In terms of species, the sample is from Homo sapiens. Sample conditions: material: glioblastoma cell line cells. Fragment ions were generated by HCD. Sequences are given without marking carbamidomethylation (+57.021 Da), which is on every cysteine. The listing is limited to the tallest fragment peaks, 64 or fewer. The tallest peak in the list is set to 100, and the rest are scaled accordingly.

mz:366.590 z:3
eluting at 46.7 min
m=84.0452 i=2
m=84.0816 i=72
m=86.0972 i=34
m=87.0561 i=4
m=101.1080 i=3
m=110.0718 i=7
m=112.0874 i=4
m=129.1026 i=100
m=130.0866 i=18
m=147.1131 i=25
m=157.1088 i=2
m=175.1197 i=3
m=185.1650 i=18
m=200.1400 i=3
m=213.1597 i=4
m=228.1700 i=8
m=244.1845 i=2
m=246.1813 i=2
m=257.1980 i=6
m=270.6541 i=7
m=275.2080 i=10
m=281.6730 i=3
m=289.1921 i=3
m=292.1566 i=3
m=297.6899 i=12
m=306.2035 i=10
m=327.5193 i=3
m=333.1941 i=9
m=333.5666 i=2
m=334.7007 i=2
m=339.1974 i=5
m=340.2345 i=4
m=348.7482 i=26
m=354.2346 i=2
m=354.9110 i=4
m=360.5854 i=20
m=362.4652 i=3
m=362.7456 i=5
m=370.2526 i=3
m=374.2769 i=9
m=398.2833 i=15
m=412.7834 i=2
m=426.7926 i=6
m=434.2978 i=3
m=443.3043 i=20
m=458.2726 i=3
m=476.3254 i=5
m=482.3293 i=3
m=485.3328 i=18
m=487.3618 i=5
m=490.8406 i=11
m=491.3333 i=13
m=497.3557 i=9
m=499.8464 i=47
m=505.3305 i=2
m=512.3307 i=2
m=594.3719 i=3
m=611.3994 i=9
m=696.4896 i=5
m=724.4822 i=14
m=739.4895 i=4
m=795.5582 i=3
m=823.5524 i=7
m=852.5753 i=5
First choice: VIRKNIVKK
Certainty: tentative, 50%
Other contenders: VIRKNLVKK - tentative, 50%
These differ only by I and L, which have the same mass.
Neutral mass: 1096.748 Da
Ions assigned, assuming the first: 147.1131: y1, 275.2080: y2, 374.2769: y3, 487.3618: y4, 244.1845: y4++, 443.3043: y7++, 499.8464: y8++, 333.5666: y8+++, 213.1597: b2, 497.3557: b4, 611.3994: b5, 306.2035: b5++, 724.4822: b6, 362.7456: b6++, 823.5524: b7, 476.3254: b8++, 129.1026: y1-H2O, 130.0866: y1-NH3, 257.1980: y2-H2O, 491.3333: y8-NH3++, 594.3719: b5-NH3, 297.6899: b5-NH3++, 354.2346: b6-NH3++, 185.1650: a2, 696.4896: a6, 795.5582: a7, 360.5854: precursor-H2O+++, 228.1700: internal VK, 512.3307: internal IRKN, 84.0816: Imm-K-NH3, 86.0972: Imm-L/I, 87.0561: Imm-N, 101.1080: Imm-K, 112.0874: Imm-R-NH3